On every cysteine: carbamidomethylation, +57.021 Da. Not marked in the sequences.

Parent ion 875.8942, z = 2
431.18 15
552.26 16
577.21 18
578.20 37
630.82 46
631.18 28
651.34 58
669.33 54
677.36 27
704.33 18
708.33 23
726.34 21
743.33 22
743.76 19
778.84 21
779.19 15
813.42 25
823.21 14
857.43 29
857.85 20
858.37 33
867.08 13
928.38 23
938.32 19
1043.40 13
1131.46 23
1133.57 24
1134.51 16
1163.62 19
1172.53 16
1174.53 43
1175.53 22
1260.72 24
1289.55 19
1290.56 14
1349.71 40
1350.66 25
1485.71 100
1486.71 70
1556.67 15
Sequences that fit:
  HGAPVDMDDYQSFLR, 0.99
PTMs: none; Elemental formula: C76H111N21O25S; Precursor error: -2.4 ppm; Bond coverage: 7 of 14; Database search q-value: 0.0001; Residues whose order the peaks leave open: H1-G2, P4-V5, Y10-R15
Interpreted peaks: 577.21 is b6; 708.33 is b7; 743.33 is y12^2; 778.84 is y13^2; 813.42 is y6; 823.21 is b8; 867.08 is p-H2O^2; 928.38 is y7; 938.32 is b9; 1043.40 is y8; 1174.53 is y9; 1175.53 is y9 13C; 1289.55 is y10; 1290.56 is y10 13C; 1485.71 is y12; 1486.71 is y12 13C; 1556.67 is y13

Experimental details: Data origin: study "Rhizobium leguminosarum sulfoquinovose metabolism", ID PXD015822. Source species: Rhizobium cf. leguminosarum. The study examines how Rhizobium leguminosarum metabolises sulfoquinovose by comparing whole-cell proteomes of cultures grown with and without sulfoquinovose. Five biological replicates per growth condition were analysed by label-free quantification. Experimental condition: material: whole cell lysate; treatment: sulfoquinovose. Enzymatic digestion was performed using trypsin. Instrument = LTQ Orbitrap Elite; fragmentation = CID. Fragment tolerance: 0.5 m/z.